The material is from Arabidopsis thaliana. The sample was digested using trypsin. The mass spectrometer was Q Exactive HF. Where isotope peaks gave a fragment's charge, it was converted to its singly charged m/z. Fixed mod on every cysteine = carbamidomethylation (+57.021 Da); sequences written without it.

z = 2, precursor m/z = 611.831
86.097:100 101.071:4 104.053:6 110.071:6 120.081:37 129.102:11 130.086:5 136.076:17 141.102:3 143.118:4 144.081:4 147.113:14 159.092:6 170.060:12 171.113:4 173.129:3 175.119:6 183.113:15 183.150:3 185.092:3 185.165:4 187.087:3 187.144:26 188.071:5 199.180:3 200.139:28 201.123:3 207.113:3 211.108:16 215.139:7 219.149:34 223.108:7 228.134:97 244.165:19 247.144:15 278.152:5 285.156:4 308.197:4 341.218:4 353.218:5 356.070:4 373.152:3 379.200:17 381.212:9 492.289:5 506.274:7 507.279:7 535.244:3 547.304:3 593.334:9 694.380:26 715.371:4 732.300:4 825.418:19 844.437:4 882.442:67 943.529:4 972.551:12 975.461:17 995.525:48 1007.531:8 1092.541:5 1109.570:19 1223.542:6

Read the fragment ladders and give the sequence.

Converting the precursor at m/z 611.831 (2+) to neutral mass gives 1221.647 Da.

Start at 19.018 (water plus a proton) and follow the y series from the C-terminus:
y1 147.113: +128.095 = K
y2 278.152: +131.039 = M
y3 379.200: +101.048 = T
y4 492.289: +113.089 = L/I
y5 593.334: +101.045 = T
y6 694.380: +101.046 = T
y7 825.418: +131.038 = M
y8 882.442: +57.024 = G
y9 995.525: +113.083 = L/I
y10 1109.570: +114.045 = N
Step from the last y ion to MH+: 113.08 = L/I

We read the b series from the N-terminus, starting from a proton (1.007):
b2 228.134: +227.127 = a gap, perhaps A + R, or L/I + N, or Q + V
b3 341.218: +113.084 = L/I

Spectrum assigned to INLGMTTLTMK (calc. 1221.646 Da). These steps cannot tell L from I.

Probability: 99%
Identified fragments:
L/I immonium	86.097
M immonium	104.053
y1-H2O	129.102
y1-NH3	130.086
internal LG-CO	143.118
y1	147.113
internal LG	171.113
internal TL-CO	187.144
a2	200.139
b2-NH3	211.108
internal TL	215.139
b2	228.134
y2	278.152
internal NLG	285.156
b3	341.218
y3	379.200
b4-NH3	381.212
y4	492.289
y5	593.334
y6	694.380
y7	825.418
y8	882.442
y9	995.525
y10-NH3	1092.541
y10	1109.570